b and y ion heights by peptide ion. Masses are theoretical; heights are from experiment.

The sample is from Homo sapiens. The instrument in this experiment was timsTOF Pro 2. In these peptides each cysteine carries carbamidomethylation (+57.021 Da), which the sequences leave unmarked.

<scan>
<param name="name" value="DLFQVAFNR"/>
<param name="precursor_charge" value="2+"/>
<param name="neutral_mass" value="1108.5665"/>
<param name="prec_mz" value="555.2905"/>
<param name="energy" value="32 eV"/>
<m_z>229.118 289.162 376.187 436.230 504.245 507.267 603.314 606.336 734.394 881.463</m_z>
<h>7 18 12 47 5 100 7 99 64 27</h>
<assignment>"b2" "y2" "b3" "y3" "b4" "y4" "b5" "y5" "y6" "y7"</assignment>
</scan>

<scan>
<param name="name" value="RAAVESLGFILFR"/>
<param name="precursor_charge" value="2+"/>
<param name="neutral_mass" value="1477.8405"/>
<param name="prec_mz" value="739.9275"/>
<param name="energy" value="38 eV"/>
<m_z>398.251 527.294 784.431 931.500 952.561 1044.584 1081.604 1157.668 1251.710 1304.736</m_z>
<h>67 16 81 56 81 49 100 73 21 17</h>
<assignment>"b4" "b5" "b8" "b9" "y8" "b10" "y9" "b11" "y11" "b12"</assignment>
</scan>

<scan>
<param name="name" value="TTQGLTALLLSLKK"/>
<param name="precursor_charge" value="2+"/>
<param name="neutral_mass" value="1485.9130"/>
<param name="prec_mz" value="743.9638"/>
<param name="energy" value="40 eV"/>
<m_z>275.208 331.161 388.183 388.292 475.324 501.267 588.408 602.314 701.492 786.436 814.576 885.613 986.661 1012.604 1099.745 1156.766 1212.720 1284.825 1385.873</m_z>
<h>70 31 100 19 13 40 62 60 50 24 33 46 78 33 38 49 46 10 19</h>
<assignment>"y2" "b3" "b4" "y3" "y4" "b5" "y5" "b6" "y6" "b8" "y7" "y8" "y9" "b10" "y10" "y11" "b12" "y12" "y13"</assignment>
</scan>

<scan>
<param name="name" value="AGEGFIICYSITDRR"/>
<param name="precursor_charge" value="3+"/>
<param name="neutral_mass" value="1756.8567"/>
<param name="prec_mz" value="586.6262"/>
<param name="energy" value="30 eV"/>
<m_z>331.220 535.756 547.295 592.298 648.840 660.379 722.374 750.885 815.406 843.917 910.474 1070.505</m_z>
<h>32 100 8 75 45 15 16 46 41 15 15 8</h>
<assignment>"y2" "y8(2+)" "y4" "y9(2+)" "y10(2+)" "y5" "y11(2+)" "y12(2+)" "y13(2+)" "y14(2+)" "y7" "y8"</assignment>
</scan>

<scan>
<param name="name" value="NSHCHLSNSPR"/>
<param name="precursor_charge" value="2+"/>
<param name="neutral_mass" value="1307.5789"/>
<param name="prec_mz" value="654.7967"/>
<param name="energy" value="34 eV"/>
<m_z>272.172 339.141 499.172 560.279 636.231 673.363 749.315 810.422 950.390 970.452</m_z>
<h>66 49 83 70 100 21 74 72 62 55</h>
<assignment>"y2" "b3" "b4" "y5" "b5" "y6" "b6" "y7" "b8" "y8"</assignment>
</scan>

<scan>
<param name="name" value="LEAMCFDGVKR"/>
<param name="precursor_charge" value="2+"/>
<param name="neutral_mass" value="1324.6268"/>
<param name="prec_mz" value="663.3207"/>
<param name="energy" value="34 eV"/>
<m_z>243.134 303.214 314.171 402.282 445.212 459.304 574.331 605.242 721.399 752.311 881.430 1012.470 1023.427 1083.507 1212.550</m_z>
<h>26 6 99 38 21 29 74 24 100 42 100 29 24 55 22</h>
<assignment>"b2" "y2" "b3" "y3" "b4" "y4" "y5" "b5" "y6" "b6" "y7" "y8" "b9" "y9" "y10"</assignment>
</scan>

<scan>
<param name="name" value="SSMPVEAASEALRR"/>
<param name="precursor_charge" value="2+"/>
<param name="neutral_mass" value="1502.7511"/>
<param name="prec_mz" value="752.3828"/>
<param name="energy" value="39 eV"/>
<m_z>403.165 515.341 644.384 702.313 802.453 873.490 1002.533 1198.654</m_z>
<h>17 19 22 100 21 69 17 17</h>
<assignment>"b4" "y4" "y5" "b7" "y7" "y8" "y9" "y11"</assignment>
</scan>

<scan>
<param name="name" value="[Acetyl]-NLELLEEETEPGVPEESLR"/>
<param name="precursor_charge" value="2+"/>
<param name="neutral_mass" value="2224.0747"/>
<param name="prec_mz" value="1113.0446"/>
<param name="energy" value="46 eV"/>
<m_z>288.203 512.271 625.356 754.398 883.441 1112.558 1113.531 1342.649 1396.648 1471.691 1600.734</m_z>
<h>85 77 48 73 92 49 34 100 9 11 45</h>
<assignment>"y2" "b4" "b5" "b6" "b7" "y10" "b9" "y12" "b12" "y13" "y14"</assignment>
</scan>

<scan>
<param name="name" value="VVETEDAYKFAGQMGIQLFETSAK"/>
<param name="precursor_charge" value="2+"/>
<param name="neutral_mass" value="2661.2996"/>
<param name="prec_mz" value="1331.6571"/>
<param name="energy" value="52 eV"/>
<m_z>406.230 535.272 907.404 1035.499 1253.605</m_z>
<h>19 83 59 17 100</h>
<assignment>"y4" "y5" "b8" "b9" "b11"</assignment>
</scan>

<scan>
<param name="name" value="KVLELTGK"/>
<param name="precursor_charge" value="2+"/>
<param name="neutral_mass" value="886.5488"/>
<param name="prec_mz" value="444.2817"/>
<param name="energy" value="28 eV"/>
<m_z>305.182 418.266 470.297 547.309 583.381 660.393 759.461</m_z>
<h>63 64 27 70 52 100 83</h>
<assignment>"y3" "y4" "b4" "y5" "b5" "y6" "y7"</assignment>
</scan>